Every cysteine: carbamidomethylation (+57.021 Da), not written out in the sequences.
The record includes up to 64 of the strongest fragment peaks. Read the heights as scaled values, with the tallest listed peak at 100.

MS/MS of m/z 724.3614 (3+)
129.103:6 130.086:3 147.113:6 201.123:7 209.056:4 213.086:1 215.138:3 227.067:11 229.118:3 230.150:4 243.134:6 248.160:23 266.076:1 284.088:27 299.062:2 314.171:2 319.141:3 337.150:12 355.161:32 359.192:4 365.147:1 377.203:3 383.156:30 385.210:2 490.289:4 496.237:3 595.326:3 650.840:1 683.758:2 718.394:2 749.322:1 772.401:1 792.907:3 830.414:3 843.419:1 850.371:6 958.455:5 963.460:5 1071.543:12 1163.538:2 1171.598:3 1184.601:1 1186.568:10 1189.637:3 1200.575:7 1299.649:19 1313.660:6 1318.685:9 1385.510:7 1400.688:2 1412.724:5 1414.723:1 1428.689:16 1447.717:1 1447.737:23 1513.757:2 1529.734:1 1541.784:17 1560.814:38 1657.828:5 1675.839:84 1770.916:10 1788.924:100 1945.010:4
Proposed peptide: EN[Ammonia-loss]GVLDIEETVRDVELETK
Probability: 75%
Other contenders: none
Neutral mass: 2170.062 Da
Explained peaks:
ion	m/z
y1 +K	147.113
y2 +T	248.160
y3 +E	377.203
y4 +L	490.289
y6 +VE	718.394
y10	1189.637
y10 2+	595.326
y11 +E	1318.685
y12 +E	1447.737
y13 +I	1560.814
y14 +D	1675.839
y15 +L	1788.924
y17 +GV	1945.010
b2 +EN[Ammonia-loss]	227.067
b3 +G	284.088
b4 +V	383.156
b5 +L	496.237
y1-H2O	129.103
y1-NH3	130.086
y2-H2O	230.150
y3-H2O	359.192
y11-H2O 2+	650.840
y13-NH3 2+	772.401
y14-H2O	1657.828
y15-H2O	1770.916
b2-H2O	209.056
b3-H2O	266.076
b4-H2O	365.147
a4	355.161
TV internal	201.123
IE-CO internal	215.138
LD internal	229.118
IE internal	243.134
GVLD internal	385.210

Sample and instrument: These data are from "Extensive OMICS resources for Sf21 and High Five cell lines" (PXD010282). Organisms in this study: Spodoptera frugiperda and Trichoplusia ni. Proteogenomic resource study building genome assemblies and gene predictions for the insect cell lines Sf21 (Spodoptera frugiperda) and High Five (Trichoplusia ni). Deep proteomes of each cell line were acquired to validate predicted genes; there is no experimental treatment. Sample conditions: strain: High Five; material: cells; extract: tryptic peptides, high pH reversed-phase prefractionated; method: MaxQuant Andromeda peak list, HCD FTMS. The peptides result from digestion with trypsin. These are deconvoluted peaks, so an ion of higher charge, the precursor included, can appear at its 1+ m/z.